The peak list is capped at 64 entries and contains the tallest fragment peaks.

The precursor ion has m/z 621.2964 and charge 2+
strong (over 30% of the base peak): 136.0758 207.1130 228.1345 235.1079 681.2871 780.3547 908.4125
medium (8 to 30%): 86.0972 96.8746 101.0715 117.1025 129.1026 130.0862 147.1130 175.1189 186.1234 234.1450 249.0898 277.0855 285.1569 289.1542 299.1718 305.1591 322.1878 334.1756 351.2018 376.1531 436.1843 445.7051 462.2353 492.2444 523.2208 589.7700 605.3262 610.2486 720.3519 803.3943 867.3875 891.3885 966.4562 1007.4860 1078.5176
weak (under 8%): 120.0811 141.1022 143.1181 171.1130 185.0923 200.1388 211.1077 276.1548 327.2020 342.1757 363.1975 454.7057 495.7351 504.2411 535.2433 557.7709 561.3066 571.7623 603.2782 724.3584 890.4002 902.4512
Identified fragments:
147.1130 y1 +K
276.1548 y2 +E
436.1843 y3 +C[Carbamidomethyl]
523.2208 y4 +S
610.2486 y5 +S
681.2871 y6 +A
780.3547 y7 +V
908.4125 y8 +Q
454.7057 y8++
1007.4860 y9 +V
504.2411 y9++
1078.5176 y10 +A
235.1079 b2 +YA
334.1756 b3 +V
462.2353 b4 +Q
561.3066 b5 +V
129.1026 y1-H2O
130.0862 y1-NH3
890.4002 y8-H2O
891.3885 y8-NH3
445.7051 y8-H2O++
495.7351 y9-NH3++
207.1130 a2
143.1181 internal AV-CO
171.1130 internal AV
200.1388 internal VQ-CO
228.1345 internal VQ
299.1718 internal AVQ
327.2020 internal VQV
101.0715 imm Q
136.0758 imm Y
ID: YAVQVASSC[Carbamidomethyl]EK, 0.99
Modified residues: carbamidomethylation on C9
Formula: C52H84N14O19S
Calculated mass: 1240.5758 Da
Precursor mass error: +2.0 ppm
Intensity explained: 66%
Neutral mass: 1240.578 Da
Cleavage: one end was not made by the enzyme
Order taken from the database: none

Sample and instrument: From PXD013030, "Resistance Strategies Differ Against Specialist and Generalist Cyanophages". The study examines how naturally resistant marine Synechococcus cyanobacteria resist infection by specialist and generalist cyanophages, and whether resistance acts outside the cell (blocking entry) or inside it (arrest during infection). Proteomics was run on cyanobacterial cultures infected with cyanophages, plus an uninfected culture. The sample: organism: Synechococcus; treatment: cyanophage infection. Peptides were generated by digestion with trypsin. Spectra were acquired by HCD fragmentation; the instrument was Q Exactive.